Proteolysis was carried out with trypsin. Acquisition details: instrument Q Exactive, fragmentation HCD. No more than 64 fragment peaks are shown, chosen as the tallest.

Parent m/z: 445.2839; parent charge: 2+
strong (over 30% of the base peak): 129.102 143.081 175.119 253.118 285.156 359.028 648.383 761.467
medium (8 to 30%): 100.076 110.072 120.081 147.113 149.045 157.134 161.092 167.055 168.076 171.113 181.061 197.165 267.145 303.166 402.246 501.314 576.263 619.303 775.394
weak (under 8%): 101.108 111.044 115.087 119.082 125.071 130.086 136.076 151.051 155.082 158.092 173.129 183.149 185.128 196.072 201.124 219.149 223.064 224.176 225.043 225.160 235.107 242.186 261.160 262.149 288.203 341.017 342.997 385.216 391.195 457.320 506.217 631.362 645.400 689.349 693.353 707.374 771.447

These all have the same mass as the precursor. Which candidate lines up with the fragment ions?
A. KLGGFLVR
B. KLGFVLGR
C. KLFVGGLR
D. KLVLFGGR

It's C: KLFVGGLR. Matched b and y fragment ions: 4 for A, 4 for B, 7 for C and 4 for D.

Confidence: very strong
Ion assignments: 648.383 [y6] | 175.119 [y1] | 761.467 [y7] | 501.314 [y5] | 402.246 [y4] | 120.081 [imm(F)] | 385.216 [y4-NH3] | 101.108 [a1] | 242.186 [b2] | 158.092 [y1-NH3] | 224.176 [b2-H2O] | 225.160 [b2-NH3] | 288.203 [y2] | 631.362 [y6-NH3]